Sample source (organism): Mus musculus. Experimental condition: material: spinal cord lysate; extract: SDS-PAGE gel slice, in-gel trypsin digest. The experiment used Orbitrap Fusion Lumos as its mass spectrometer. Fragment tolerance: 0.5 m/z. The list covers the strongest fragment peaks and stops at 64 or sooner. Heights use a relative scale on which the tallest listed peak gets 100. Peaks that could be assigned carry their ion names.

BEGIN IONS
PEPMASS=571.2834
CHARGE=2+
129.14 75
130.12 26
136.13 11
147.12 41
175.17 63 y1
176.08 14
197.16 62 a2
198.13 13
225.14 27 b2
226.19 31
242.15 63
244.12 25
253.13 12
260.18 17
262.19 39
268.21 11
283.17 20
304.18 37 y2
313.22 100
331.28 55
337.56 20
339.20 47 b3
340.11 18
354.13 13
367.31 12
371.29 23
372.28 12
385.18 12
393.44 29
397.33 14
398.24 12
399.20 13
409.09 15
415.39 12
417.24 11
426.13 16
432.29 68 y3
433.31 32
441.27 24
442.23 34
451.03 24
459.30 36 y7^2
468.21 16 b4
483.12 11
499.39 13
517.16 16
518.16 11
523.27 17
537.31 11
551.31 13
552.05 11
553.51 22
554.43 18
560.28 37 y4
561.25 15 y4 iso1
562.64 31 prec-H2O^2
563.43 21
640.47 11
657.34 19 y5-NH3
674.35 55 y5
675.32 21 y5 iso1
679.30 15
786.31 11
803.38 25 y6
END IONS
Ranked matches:
- (-nh3)-QLNENKQER [99%]
Mods: ammonia loss on the N-terminus
Elemental formula: C46H76N16O18
Mass error: -0.1 ppm
Bond coverage: 7 of 8